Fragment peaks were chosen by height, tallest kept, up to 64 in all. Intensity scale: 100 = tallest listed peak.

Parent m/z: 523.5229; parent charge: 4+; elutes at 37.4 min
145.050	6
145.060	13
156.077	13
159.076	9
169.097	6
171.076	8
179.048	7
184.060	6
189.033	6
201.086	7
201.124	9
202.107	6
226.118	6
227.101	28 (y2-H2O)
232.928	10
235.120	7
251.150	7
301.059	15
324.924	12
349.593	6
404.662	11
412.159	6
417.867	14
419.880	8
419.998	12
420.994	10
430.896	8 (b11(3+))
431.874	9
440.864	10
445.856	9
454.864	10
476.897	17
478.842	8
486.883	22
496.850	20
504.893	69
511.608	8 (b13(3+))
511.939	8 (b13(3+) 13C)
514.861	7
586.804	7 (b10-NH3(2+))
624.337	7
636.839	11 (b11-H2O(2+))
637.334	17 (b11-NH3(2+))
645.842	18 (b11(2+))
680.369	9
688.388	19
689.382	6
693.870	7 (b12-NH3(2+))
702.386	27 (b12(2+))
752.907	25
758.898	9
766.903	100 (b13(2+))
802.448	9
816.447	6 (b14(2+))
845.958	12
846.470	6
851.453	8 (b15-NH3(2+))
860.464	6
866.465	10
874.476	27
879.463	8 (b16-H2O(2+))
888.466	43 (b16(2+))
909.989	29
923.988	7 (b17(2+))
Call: VGHQRNNRQVTLEVSGAEP
Certainty: 90%
Mods: none | Mass error: +0.4 ppm | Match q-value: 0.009 | From protein: Secreted and transmembrane protein 1 (SECTM1, Q8WVN6) | Residues: 120-138 | Species: Homo sapiens | Stretches of unproven order: V1-T11, S15-G16, E18-P19

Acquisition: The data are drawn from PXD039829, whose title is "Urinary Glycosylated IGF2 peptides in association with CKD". Taxonomy: Homo sapiens. The sample: material: urine; method: CE-MS/MS, Orbitrap Velos, positive mode, HCD. Note that the peptides were measured with no protease digestion.